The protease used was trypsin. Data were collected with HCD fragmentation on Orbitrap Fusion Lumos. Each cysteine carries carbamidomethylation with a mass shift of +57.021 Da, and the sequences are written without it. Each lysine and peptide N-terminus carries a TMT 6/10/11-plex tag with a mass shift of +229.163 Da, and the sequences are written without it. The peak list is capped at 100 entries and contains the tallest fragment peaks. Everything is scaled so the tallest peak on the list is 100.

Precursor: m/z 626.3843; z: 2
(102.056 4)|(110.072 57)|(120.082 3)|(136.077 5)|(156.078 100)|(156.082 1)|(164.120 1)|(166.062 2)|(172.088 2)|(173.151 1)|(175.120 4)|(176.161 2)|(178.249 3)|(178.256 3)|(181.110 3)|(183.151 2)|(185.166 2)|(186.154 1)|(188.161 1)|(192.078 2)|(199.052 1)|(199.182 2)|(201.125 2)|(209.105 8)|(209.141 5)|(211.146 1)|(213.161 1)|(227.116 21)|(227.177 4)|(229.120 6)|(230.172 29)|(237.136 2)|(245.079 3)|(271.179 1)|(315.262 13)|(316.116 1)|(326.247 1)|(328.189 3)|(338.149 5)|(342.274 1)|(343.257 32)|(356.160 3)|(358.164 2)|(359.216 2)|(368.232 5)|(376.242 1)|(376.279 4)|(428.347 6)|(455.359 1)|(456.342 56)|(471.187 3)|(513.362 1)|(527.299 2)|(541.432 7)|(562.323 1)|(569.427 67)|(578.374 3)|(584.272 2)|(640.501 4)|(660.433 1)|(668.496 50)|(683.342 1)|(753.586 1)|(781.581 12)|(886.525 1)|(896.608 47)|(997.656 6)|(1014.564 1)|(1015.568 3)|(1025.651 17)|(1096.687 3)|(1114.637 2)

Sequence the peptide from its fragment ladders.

A precursor at m/z 626.3843 with charge 2+ means a neutral mass of 1250.754 Da.

y ladder as read from the C-terminus, with water plus a proton (19.018) as the base:
y1 156.078: +137.060 = H
y2 227.116: +71.038 = A
y3 356.160: +129.044 = E
y4 471.187: +115.027 = D
y5 584.272: +113.085 = L/I
y6 683.342: +99.070 = V
Last y -> MH+ (whole peptide): 568.42 = unidentified residues

Beginning at a proton (1.007), read the b ions from the N-terminus:
b1 343.257: +342.250 = L/I with the terminal +229.16
b2 456.342: +113.085 = L/I
b3 569.427: +113.085 = L/I
b4 668.496: +99.069 = V
b5 781.581: +113.085 = L/I
b6 896.608: +115.027 = D
b7 1025.651: +129.043 = E
b8 1096.687: +71.036 = A
Difference between MH+ less water and the last b ion: 137.06 = H

So the match is LLIVLDEAH, and its mass works out to 1250.744 Da. Note that the steps do not separate L from I.

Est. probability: 0.99
Fragment ions: 156.078 y1, 227.116 y2, 356.160 y3, 471.187 y4, 584.272 y5, 683.342 y6, 343.257 b1, 456.342 b2, 569.427 b3, 668.496 b4, 781.581 b5, 896.608 b6, 1025.651 b7, 1096.687 b8, 209.105 y2-H2O, 338.149 y3-H2O, 315.262 a1, 428.347 a2, 541.432 a3, 640.501 a4, 753.586 a5, 997.656 a7, 185.166 internal IV-CO, 199.182 internal LI-CO, 201.125 internal LD-CO, 213.161 internal IV, 227.177 internal LI, 229.120 internal LD, 245.079 internal DE, 316.116 internal DEA, 326.247 internal LIV, 328.189 internal VLD, 358.164 internal LDE, 102.056 imm E, 110.072 imm H, 230.172 cleaved tag